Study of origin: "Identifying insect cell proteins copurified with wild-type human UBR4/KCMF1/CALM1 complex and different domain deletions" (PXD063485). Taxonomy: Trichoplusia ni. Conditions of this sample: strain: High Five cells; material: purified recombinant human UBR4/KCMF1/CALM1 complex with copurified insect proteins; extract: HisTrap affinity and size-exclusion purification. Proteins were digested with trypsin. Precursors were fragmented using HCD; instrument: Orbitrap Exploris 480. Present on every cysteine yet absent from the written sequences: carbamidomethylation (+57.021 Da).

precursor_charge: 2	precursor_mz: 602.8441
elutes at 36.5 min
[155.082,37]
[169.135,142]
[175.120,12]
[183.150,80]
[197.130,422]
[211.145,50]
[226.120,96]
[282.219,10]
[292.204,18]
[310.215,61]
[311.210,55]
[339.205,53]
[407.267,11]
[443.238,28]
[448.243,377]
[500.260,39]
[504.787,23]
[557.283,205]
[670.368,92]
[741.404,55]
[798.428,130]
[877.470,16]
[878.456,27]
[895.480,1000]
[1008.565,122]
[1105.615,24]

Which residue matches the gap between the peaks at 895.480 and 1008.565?
The two peaks differ by 113.085; this matches leucine or isoleucine (L/I), residue mass 113.084.

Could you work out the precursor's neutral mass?
Result 1203.674 Da; calc: (m/z − 1.00728) × 2.

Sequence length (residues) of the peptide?
Its length is 14 residues.

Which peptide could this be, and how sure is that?
#1 VPIPGAIGGPGGGR (prob. 0.99)

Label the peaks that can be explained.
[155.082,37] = internal PG
[169.135,142] = a2
[175.120,12] = y1
[183.150,80] = internal PI-CO
[197.130,422] = b2
[211.145,50] = internal PI
[226.120,96] = internal PGA
[282.219,10] = a3
[292.204,18] = b3-H2O
[310.215,61] = b3
[311.210,55] = n/a
[339.205,53] = internal IPGA
[407.267,11] = b4
[443.238,28] = y5
[448.243,377] = y11++
[500.260,39] = y6
[504.787,23] = y12++
[557.283,205] = y7
[670.368,92] = y8
[741.404,55] = y9
[798.428,130] = y10
[877.470,16] = n/a
[878.456,27] = y11-NH3
[895.480,1000] = y11
[1008.565,122] = y12
[1105.615,24] = y13